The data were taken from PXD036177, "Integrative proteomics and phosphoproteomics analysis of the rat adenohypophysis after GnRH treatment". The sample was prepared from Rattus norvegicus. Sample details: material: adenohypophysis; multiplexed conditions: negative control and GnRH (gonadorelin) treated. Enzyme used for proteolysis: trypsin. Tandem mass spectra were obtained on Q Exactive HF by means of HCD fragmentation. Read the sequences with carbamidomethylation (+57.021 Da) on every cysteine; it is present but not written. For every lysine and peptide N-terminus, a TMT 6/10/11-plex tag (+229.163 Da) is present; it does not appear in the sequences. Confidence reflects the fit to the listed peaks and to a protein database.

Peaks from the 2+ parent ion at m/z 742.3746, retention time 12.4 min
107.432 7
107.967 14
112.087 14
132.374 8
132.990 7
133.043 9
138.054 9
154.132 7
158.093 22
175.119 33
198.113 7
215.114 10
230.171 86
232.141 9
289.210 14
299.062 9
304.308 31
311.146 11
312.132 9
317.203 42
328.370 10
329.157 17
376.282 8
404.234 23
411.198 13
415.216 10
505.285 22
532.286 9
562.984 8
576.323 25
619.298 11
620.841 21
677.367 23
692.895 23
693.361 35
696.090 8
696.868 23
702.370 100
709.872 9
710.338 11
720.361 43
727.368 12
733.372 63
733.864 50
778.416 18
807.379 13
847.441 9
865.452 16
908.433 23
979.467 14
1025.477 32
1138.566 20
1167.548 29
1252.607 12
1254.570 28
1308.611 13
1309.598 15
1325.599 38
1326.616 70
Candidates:
1) SSTATTSCINGR (0.99)
Elemental formula: C55[13C]4H103N18[15N]O23S; Calculated mass: 1482.7299 Da; Precursor error: +3.2 ppm; Share of listed intensity explained: 51%; Protein's organism: Rattus norvegicus; Neutral mass: 1482.735 Da; Order not fixed by the main ion series: none
What each peak is: 112.09: immonium R-NH3, 133.04: immonium C(cam), 158.09: y1-NH3, 175.12: y1, 215.11: y2-NH3, 230.17: intact tag, 232.14: y2, 289.21: a1, 317.20: b1, 329.16: y3-NH3, 404.23: b2, 505.29: b3, 576.32: b4, 619.30: y5, 677.37: b5, 733.37: parent-H2O^2, 733.86: parent-NH3^2, 778.42: b6, 807.38: y7, 847.44: b7-H2O, 865.45: b7, 908.43: y8, 979.47: y9, 1025.48: b8, 1138.57: b9, 1167.55: y11, 1252.61: b10